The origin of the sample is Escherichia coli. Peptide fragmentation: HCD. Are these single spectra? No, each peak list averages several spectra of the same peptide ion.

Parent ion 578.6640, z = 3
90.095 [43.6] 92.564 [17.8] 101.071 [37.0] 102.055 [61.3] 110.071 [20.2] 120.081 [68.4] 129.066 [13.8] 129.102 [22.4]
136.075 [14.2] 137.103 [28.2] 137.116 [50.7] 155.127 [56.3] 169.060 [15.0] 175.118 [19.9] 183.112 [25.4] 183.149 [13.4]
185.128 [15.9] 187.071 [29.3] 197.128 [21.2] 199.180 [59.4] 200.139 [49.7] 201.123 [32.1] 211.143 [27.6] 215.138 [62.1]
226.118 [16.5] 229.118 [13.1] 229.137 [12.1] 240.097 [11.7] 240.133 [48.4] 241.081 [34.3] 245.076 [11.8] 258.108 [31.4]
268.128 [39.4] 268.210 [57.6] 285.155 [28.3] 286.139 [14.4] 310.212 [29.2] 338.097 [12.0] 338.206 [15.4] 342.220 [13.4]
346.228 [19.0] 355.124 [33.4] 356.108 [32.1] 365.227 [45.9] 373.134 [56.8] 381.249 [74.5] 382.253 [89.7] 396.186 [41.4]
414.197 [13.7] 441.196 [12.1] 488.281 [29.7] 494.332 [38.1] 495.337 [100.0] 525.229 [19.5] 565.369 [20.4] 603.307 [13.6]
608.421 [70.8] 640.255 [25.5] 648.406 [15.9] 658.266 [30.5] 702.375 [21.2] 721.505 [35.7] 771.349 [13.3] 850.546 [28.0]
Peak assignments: 155.127 is y1; 268.210 is y2; 382.253 is y3; 495.337 is y4; 608.421 is y5; 721.505 is y6; 850.546 is y7; 187.071 is b2; 286.139 is b3; 414.197 is b4; 658.266 is b6; 771.349 is b7; 137.116 is y1-H2O; 365.227 is y3-NH3; 169.060 is b2-H2O; 268.128 is b3-H2O; 396.186 is b4-H2O; 525.229 is b5-H2O; 640.255 is b6-H2O; 102.055 is a1; 285.155 is int(GVQ); 355.124 is int(QED-H2O); 373.134 is int(QED); 101.071 is Imm-Q
Peptide: EGVQEDILEILLNLK(+8.01)
Confidence: 99%
Other possibilities: none found
Intensity explained: 48%
Source protein: DNA-directed RNA polymerase subunit alpha (rpoA, P0A7Z4)
Position in protein: 72-86
Taxon: Escherichia coli